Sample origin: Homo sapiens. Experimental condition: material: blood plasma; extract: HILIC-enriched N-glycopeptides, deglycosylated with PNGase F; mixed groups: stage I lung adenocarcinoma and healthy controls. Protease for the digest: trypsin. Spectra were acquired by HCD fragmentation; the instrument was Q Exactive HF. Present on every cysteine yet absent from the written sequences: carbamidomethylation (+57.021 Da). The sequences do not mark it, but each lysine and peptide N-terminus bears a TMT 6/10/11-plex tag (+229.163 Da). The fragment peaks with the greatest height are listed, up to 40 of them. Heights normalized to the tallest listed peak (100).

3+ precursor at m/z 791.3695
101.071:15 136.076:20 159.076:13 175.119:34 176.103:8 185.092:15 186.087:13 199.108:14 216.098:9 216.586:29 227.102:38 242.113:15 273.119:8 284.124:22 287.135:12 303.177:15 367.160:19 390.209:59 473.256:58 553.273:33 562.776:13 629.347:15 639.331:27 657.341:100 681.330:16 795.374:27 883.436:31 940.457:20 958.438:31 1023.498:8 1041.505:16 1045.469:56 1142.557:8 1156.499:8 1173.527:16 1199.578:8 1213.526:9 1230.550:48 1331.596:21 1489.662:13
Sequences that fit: {"GGEPSPEGTTGQSYNQYSQR": "99%"}
Chemical formula: C96[13C]4H151N28[15N]O38; Theoretical neutral mass: 2371.0879 Da; Precursor mass error: -0.5 ppm; Bond coverage: 15 of 19; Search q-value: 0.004; Organism: Homo sapiens; Cleavage: one end was not made by the enzyme
Fragment assignments:
| m/z | ion |
|---|---|
| 101.07 | Imm-Q |
| 136.08 | Imm-Y |
| 159.08 | GT internal |
| 175.12 | y1 |
| 185.09 | PS internal |
| 186.09 | GQ internal |
| 199.11 | EP-CO internal |
| 216.10 | QS internal |
| 227.10 | EP internal |
| 273.12 | GQS internal |
| 284.12 | GEP internal |
| 287.14 | TGQ internal |
| 303.18 | y2 |
| 390.21 | y3 |
| 473.26 | b3 |
| 553.27 | y4 |
| 629.35 | a5 |
| 639.33 | b5-H2O |
| 657.34 | b5 |
| 681.33 | y5 |
| 795.37 | y6 |
| 883.44 | b7 |
| 940.46 | b8 |
| 958.44 | y7 |
| 1023.50 | b9-H2O |
| 1041.51 | b9 |
| 1045.47 | y8 |
| 1142.56 | b10 |
| 1156.50 | y9-NH3 |
| 1173.53 | y9 |
| 1199.58 | b11 |
| 1213.53 | y10-NH3 |
| 1230.55 | y10 |
| 1331.60 | y11 |
| 1489.66 | y13 |